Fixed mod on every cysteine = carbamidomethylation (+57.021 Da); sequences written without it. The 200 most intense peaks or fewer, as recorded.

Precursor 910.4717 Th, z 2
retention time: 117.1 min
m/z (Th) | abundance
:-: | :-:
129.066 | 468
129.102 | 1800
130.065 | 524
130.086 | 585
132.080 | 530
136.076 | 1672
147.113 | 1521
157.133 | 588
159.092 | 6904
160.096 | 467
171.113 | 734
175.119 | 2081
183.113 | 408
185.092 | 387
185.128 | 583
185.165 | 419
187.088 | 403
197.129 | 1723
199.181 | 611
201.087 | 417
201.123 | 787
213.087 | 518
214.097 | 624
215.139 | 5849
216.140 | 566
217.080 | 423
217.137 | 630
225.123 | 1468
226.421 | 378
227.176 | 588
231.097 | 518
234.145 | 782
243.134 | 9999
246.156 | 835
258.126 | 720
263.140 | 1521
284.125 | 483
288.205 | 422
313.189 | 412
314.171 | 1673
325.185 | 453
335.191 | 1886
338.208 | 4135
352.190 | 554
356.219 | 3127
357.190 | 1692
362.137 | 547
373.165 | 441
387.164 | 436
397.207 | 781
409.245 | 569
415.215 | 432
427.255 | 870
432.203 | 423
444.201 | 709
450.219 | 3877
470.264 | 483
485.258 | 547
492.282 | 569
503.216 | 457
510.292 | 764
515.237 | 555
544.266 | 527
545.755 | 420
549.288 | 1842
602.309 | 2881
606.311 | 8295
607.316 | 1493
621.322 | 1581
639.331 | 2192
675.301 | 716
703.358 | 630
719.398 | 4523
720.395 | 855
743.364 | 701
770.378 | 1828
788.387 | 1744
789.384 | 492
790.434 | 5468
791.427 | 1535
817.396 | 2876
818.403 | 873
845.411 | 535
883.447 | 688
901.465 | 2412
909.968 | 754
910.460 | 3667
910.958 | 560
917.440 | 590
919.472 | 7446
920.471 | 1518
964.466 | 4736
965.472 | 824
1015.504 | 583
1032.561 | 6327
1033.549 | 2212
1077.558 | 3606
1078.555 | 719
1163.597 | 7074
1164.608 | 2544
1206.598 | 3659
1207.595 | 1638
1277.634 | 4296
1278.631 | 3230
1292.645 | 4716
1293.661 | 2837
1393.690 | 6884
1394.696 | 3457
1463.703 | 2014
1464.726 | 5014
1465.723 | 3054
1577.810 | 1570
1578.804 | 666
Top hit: EILATEMLEALGVDTSK (high)
Mods: none; Formula: C78H134N18O29S; Precursor error: +0.2 ppm; Share of listed intensity explained: 61%; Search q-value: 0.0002; Residues whose order the peaks leave open: E1-I2
Identified fragments:
129.102 → y1-H2O
130.086 → y1-NH3
147.113 → y1
157.133 → int(LA-CO)
171.113 → int(LG)
185.128 → int(LA)
199.181 → int(IL-CO)
201.087 → int(EA)
213.087 → int(TE-H2O)
215.139 → a2
216.140 → a2 isotope
217.080 → int(DT)
225.123 → b2-H2O
227.176 → int(IL)
231.097 → int(TE)
234.145 → y2
243.134 → b2
314.171 → int(LEA)
335.191 → y3
338.208 → b3-H2O
356.219 → b3
362.137 → int(TEM)
409.245 → b4-H2O
427.255 → b4
450.219 → y4
503.216 → int(EMLE)
510.292 → b5-H2O
549.288 → y5
606.311 → y6
607.316 → y6 isotope
639.331 → b6-H2O
719.398 → y7
720.395 → y7 isotope
770.378 → b7-H2O
788.387 → b7
789.384 → b7 isotope
790.434 → y8
901.465 → b8
919.472 → y9
920.471 → y9 isotope
1032.561 → y10
1163.597 → y11
1164.608 → y11 isotope
1292.645 → y12
1393.690 → y13
1394.696 → y13 isotope
1464.726 → y14
1465.723 → y14 isotope
1577.810 → y15
1578.804 → y15 isotope

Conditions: The sample derives from Methylocystis hydrogenophila. Conditions of this sample: strain: SC2; material: cells. Protease used: trypsin. Mass spectrometer used: Q Exactive.